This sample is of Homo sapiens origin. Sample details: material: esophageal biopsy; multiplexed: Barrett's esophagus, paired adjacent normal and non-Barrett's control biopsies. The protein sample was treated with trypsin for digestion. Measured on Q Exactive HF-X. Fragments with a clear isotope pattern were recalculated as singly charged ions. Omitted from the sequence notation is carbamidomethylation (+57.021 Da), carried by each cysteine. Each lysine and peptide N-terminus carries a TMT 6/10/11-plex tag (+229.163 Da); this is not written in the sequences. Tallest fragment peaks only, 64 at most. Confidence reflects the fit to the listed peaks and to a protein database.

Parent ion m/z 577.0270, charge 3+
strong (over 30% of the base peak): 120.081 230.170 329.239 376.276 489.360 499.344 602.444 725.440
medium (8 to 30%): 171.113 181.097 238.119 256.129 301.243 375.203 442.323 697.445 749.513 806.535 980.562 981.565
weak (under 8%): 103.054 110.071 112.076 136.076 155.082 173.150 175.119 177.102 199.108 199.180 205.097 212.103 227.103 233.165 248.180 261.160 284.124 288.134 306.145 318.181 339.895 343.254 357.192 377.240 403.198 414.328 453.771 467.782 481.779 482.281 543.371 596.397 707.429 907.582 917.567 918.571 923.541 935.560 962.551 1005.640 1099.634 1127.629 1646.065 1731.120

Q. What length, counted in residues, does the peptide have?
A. 12 residues.

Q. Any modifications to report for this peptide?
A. No, there is none to report.

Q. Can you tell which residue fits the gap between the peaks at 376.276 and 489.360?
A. Gap 113.084: leucine or isoleucine (L/I), residue mass 113.084.

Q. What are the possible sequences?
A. VIGPEPTGFLLK
Confidence in the match: 99%

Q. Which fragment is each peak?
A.
| m/z | ion |
|---|---|
| 120.081 | F immonium |
| 155.082 | internal-GP |
| 171.113 | internal-IG |
| 177.102 | internal-GF-28 |
| 181.097 | internal-PT-18 |
| 199.108 | internal-PT |
| 205.097 | internal-GF |
| 227.103 | internal-PE |
| 230.170 | cleaved tag |
| 233.165 | internal-FL-28 |
| 238.119 | internal-PTG-18 |
| 256.129 | internal-PTG |
| 261.160 | internal-FL |
| 284.124 | internal-GPE |
| 288.134 | internal-TGF-18 |
| 301.243 | a1 |
| 306.145 | internal-TGF |
| 318.181 | internal-GFL |
| 329.239 | b1 |
| 376.276 | y1 |
| 403.198 | internal-PTGF |
| 414.328 | a2 |
| 442.323 | b2 |
| 489.360 | y2 |
| 499.344 | b3 |
| 596.397 | b4 |
| 602.444 | y3 |
| 697.445 | a5 |
| 707.429 | b5-18 |
| 725.440 | b5 |
| 749.513 | y4 |
| 806.535 | y5 |
| 907.582 | y6 |
| 923.541 | b7 |
| 962.551 | b8-18 |
| 980.562 | b8 |
| 1099.634 | a9 |
| 1127.629 | b9 |

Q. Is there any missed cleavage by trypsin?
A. Zero.

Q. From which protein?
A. Palmitoyltransferase ZDHHC13 (ZDHHC13, Q8IUH4), residues 193 to 204.